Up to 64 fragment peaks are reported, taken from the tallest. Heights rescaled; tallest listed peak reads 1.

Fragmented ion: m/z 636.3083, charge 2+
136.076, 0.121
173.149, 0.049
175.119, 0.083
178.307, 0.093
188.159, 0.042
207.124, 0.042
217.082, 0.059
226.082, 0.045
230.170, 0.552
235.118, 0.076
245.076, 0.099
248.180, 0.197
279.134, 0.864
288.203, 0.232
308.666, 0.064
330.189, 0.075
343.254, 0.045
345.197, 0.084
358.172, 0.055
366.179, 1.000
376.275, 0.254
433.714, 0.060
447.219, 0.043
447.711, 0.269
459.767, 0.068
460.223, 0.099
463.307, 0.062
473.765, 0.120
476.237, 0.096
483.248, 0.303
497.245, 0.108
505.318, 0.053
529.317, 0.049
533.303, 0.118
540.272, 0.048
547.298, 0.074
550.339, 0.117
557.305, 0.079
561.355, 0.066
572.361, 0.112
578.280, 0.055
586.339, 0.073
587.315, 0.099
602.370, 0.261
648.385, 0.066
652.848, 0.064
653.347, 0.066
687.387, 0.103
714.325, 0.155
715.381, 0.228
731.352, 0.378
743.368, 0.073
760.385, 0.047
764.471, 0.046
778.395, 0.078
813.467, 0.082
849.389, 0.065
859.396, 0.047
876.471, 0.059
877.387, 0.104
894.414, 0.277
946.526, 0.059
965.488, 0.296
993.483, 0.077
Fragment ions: 279.134 (y2), 345.197 (b1), 731.352 (b4), 366.179 (b4(2+)), 894.414 (b5), 447.711 (b5(2+)), 993.483 (b6), 497.245 (b6(2+)), 714.325 (b4-NH3), 877.387 (b5-NH3), 965.488 (a6), 136.076 (Imm-Y), 230.170 (intact tag)
First choice: (tmt)-DRDDYVPY
ID confidence: 80%

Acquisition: This sample is of Mus musculus origin. Recorded for this sample: material: jejunal tissue. Proteins were digested with trypsin. Instrument: Orbitrap Fusion Lumos, HCD.